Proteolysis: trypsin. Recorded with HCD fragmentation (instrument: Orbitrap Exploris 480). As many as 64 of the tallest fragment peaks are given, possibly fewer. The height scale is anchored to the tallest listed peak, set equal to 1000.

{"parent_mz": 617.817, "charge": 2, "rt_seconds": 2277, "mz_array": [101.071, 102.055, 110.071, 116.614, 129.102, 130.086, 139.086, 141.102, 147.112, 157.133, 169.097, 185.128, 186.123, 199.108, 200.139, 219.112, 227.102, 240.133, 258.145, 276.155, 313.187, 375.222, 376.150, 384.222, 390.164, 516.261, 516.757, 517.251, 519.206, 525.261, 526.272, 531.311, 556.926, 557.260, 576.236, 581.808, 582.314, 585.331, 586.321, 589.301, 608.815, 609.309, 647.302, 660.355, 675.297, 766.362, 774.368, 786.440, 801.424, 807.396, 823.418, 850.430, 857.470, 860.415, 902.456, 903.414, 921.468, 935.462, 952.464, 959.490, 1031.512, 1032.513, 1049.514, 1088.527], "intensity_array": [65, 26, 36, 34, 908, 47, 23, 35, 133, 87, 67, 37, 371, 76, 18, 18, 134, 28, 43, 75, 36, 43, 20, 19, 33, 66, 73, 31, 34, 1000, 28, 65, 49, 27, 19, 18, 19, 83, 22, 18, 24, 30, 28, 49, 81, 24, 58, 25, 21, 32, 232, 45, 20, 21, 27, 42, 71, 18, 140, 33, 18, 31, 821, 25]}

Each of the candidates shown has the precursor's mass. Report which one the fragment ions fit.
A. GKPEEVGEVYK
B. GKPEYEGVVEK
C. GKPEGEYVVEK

B: GKPEYEGVVEK. Count the b and y ions that match: 8 for A, 14 for B and 12 for C.

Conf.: 99%
Ion assignments: 102.055 -> immonium E, 129.102 -> y1-H2O, 130.086 -> y1-NH3, 147.112 -> y1, 169.097 -> b2-NH3, 186.123 -> b2, 199.108 -> int. PE-CO, 227.102 -> int. PE, 258.145 -> y2-H2O, 276.155 -> y2, 375.222 -> y3, 390.164 -> int. PEY, 516.261 -> y9-H2O++, 519.206 -> int. PEYE, 525.261 -> y9++, 531.311 -> y5, 589.301 -> y10++, 608.815 -> prec-H2O++, 609.309 -> prec-NH3++, 660.355 -> y6, 675.297 -> int. PEYEGV, 823.418 -> y7, 860.415 -> b8, 952.464 -> y8, 959.490 -> b9, 1031.512 -> y9-H2O, 1049.514 -> y9, 1088.527 -> b10
Looks chimeric with: ALQAAM(+15.99)DKIEK (2+), giving 185.128 -> b2, 313.187 -> b3, 384.222 -> b4, 850.430 -> y7, 921.468 -> y8